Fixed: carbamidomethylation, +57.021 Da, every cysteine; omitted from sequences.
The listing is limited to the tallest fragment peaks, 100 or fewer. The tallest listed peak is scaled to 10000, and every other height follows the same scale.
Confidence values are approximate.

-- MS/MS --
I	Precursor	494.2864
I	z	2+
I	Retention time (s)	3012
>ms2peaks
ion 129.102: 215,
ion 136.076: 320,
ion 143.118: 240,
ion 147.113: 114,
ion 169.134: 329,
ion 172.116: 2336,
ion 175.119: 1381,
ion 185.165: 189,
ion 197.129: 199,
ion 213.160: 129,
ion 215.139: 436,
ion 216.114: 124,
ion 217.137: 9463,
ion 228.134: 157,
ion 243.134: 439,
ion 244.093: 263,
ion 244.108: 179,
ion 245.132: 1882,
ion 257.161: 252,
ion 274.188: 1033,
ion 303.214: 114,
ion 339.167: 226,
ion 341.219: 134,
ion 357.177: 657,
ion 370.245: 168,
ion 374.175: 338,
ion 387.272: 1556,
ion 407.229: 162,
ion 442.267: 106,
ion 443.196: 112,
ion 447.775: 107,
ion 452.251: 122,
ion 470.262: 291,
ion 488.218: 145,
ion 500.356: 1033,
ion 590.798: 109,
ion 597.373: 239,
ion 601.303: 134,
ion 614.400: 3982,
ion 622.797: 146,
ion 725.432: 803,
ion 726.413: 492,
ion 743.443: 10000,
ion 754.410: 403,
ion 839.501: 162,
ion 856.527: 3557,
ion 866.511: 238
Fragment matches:
m/z 175.119: y1 +R
m/z 274.188: y2 +V
m/z 387.272: y3 +I
m/z 500.356: y4 +L
m/z 614.400: y5 +N
m/z 743.443: y6 +E
m/z 856.527: y7 +L
m/z 245.132: b2 +ML
m/z 374.175: b3 +E
m/z 488.218: b4 +N
m/z 601.303: b5 +L
m/z 257.161: y2-NH3
m/z 370.245: y3-NH3
m/z 597.373: y5-NH3
m/z 725.432: y6-H2O
m/z 726.413: y6-NH3
m/z 839.501: y7-NH3
m/z 217.137: a2
m/z 185.165: IV-CO internal
m/z 213.160: IV internal
m/z 215.139: LE-CO internal
m/z 228.134: NL internal
m/z 243.134: LE internal
m/z 244.093: EN internal
m/z 339.167: LEN-H2O internal
m/z 341.219: NLI internal
m/z 357.177: LEN internal
m/z 470.262: LENL internal
ID: MLENLIVR
Assignment confidence: 0.99
Modified residues: none
Formula: C43H78N12O12S
Mass error: -0.0 ppm
Matched intensity: 87%
Bonds covered: 7 of 7
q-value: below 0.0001

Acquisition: The study's record names Sulfurospirillum multivorans and Sulfurospirillum cavolei NBRC 109482. Cells lysed by bead mill; crude extract run briefly into SDS gel, band excised, reduced, alkylated, trypsin digested, ZipTip desalted; nano-LC C18 90 min gradient, Orbitrap Fusion DDA with HCD. Experimental condition: material: cells; extract: crude extract, short SDS gel cleanup. Proteins were digested with trypsin. Acquired on Orbitrap Fusion with HCD.